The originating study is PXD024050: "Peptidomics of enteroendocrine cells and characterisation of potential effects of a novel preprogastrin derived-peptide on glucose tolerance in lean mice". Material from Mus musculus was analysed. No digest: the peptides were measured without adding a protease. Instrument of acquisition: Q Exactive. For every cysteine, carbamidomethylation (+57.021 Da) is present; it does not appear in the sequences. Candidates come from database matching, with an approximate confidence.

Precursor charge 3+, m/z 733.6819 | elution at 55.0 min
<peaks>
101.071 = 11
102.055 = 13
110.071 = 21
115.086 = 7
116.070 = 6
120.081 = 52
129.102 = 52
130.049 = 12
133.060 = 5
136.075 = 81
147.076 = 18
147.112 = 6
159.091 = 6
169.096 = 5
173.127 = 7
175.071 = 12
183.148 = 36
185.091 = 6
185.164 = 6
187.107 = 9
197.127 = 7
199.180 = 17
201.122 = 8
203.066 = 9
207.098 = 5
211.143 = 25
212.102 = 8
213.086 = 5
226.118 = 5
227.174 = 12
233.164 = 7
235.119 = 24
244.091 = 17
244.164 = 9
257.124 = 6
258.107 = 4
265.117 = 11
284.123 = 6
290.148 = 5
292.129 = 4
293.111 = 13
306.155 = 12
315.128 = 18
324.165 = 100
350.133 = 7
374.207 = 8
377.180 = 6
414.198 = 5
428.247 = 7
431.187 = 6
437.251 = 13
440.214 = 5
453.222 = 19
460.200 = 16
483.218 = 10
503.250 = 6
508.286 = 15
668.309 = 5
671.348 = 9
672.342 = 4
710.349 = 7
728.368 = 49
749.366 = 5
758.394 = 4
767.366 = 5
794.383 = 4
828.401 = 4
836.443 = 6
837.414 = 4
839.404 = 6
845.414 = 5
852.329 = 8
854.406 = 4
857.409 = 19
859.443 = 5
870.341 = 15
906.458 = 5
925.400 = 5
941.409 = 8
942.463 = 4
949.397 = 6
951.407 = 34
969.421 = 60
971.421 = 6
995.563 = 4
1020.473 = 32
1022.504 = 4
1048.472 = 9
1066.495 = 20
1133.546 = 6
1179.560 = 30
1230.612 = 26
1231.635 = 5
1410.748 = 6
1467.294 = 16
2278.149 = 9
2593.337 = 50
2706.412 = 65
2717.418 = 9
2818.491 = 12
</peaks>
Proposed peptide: DSGDGVTHTVPIYEGYALPHA (near certain)
PTMs: none
Chemical formula: C98H143N25O33
Matched intensity: 41%
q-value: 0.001
Order taken from the database: D1-S2, G3-V10, P19-A21
Explained peaks: [(324.165, "y3"), (136.075, "Y immonium"), (969.421, "b10"), (728.368, "y7"), (951.407, "b10-18"), (1020.473, "y9"), (1179.560, "b12"), (1230.612, "y11"), (110.071, "H immonium"), (857.409, "y8"), (508.286, "y5"), (102.055, "E immonium"), (437.251, "y4"), (306.155, "y3-18"), (175.071, "a2"), (671.348, "y6"), (203.066, "b2"), (1048.472, "b11-18"), (374.207, "internal PIY"), (350.133, "internal YEG"), (1133.546, "y10"), (503.250, "internal PIYE"), (839.404, "y8-18"), (292.129, "internal GYA")]